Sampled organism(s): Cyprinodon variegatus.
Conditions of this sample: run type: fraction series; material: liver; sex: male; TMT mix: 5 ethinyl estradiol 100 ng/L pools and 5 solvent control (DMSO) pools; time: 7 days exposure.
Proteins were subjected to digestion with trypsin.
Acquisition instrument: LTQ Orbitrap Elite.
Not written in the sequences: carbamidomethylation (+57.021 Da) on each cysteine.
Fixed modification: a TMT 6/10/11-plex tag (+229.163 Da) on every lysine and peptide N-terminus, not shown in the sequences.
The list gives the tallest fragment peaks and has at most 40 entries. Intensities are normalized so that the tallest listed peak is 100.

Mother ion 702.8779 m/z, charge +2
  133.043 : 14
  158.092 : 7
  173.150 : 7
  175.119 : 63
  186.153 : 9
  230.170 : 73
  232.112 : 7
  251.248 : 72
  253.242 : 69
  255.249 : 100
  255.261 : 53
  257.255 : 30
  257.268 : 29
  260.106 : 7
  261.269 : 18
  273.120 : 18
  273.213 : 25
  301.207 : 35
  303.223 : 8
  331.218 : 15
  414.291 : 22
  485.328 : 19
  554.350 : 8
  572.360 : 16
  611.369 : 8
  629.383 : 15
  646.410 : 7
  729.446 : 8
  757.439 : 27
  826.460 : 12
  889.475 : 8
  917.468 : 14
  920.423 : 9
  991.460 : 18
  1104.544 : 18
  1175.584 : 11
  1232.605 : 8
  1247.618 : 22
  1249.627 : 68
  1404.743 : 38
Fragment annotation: 175.119 is y1, 920.423 is y8, 991.460 is y9, 1104.544 is y10, 301.207 is b1, 414.291 is b2, 485.328 is b3, 572.360 is b4, 629.383 is b5, 757.439 is b6, 917.468 is b7, 158.092 is y1-NH3, 273.120 is y2-NH3, 554.350 is b4-H2O, 611.369 is b5-H2O, 273.213 is a1, 729.446 is a6, 889.475 is a7, 1404.743 is p, 133.043 is imm C(cam), 230.170 is cleaved tag
Top candidate: ALASGQCVVDR, high, 99%
Formula: C55[13C]4H102N17[15N]O19S
Calculated monoisotopic mass: 1403.7394 Da
Precursor mass error: +1.3 ppm
Explained intensity: 46%
Protein: Fumarylacetoacetate hydrolase domain containing 2A (A0A3Q2FGK7)
Protein positions: 90-100
Protein's organism: Cyprinodon variegatus